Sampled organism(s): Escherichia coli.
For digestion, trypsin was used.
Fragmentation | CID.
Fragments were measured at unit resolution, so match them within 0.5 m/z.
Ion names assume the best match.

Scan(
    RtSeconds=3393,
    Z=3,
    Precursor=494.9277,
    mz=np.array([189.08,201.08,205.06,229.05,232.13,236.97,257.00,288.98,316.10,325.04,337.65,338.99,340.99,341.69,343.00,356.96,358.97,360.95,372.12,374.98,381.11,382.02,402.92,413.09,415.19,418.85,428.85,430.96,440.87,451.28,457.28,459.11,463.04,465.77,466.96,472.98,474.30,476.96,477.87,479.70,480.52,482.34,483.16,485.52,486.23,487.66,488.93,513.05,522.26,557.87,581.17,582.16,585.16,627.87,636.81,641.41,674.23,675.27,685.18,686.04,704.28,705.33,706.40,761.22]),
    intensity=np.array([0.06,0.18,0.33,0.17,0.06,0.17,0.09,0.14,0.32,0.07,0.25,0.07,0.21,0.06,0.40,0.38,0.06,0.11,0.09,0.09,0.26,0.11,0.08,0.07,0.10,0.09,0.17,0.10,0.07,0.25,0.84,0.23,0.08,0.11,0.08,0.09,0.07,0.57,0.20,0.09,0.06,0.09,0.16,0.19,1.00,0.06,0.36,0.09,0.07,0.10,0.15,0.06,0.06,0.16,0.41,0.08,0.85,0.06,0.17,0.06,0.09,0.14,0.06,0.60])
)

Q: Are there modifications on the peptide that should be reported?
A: The answer is no.

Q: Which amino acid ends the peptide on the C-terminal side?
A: Arginine, R.

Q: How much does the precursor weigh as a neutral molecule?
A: From (m/z − 1.00728) × 3 we get 1481.761 Da.

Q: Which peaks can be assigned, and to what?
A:
232.13 y2
581.17 y5
341.69 y6++
415.19 y7++
465.77 y8++
522.26 y9++
557.87 y10++
636.81 y12++
488.93 precursor-H2O+++
582.16 y5 isotope

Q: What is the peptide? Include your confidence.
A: LPSAALTFTPHDGR
Confidence: 99%

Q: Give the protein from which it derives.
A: L-seryl-tRNA(Sec) selenium transferase (selA, P0A822), residues 404 to 417.

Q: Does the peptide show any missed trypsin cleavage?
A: Missed cleavages: none.

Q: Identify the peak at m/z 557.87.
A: m/z 557.87 is labelled y10++, which refers to the last 10 residues (ALTFTPHDGR), charge 2+.